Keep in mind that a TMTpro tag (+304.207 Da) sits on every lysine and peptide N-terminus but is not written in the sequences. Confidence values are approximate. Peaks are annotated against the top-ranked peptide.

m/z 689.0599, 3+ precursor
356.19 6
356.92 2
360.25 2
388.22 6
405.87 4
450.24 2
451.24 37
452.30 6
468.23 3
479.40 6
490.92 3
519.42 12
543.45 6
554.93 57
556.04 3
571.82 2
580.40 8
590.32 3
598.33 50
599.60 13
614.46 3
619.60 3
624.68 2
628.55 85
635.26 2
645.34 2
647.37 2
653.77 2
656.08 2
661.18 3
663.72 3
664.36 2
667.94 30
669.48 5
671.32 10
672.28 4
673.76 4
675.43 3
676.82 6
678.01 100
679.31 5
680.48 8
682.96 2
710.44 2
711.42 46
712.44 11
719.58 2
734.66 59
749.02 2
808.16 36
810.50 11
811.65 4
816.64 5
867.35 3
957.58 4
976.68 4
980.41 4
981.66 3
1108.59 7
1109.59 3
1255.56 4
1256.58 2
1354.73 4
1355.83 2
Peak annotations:
y3^2 356.19
y4^2 405.87
y1 451.24
y1+i 452.30
b1 468.23
y5^2 479.40
b6^2 490.92
b7^2 519.42
y7^2 543.45
b8^2 554.93
y2-H2O 580.40
y2 598.33
y8^2 599.60
b9^2 628.55
b10^2 678.01
y3 711.42
y3+i 712.44
b11^2 734.66
b12^2 808.16
y4 810.50
y4+i 811.65
b5 867.35
y5 957.58
b8 1108.59
b8+i 1109.59
b9 1255.56
b9+i 1256.58
b10 1354.73
b10+i 1355.83
Interpretation: YSPSQIGAFVLM[Oxidation]K - firm
Modified residues: oxidation on M12; Calculated mass: 2064.1575 Da; Intensity explained: 80%; Protein's organism: Mus musculus; Neutral mass: 2064.158 Da; Cleavage: one end was not made by the enzyme; Order taken from the database: S2-Q5

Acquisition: The sample under study is from Mus musculus. Recorded for this sample: strain: E14 embryonic stem cells, DPY30-mAID; material: cells; extract: immunoprecipitate; mixed conditions: vehicle (DMSO) 0 h and auxin 8 h; anti-RNA polymerase II and IgG control pull-downs. The protein sample was treated with trypsin for digestion. Acquired on Orbitrap Fusion Lumos with CID. MS2 resolution: low (0.5 m/z tolerance).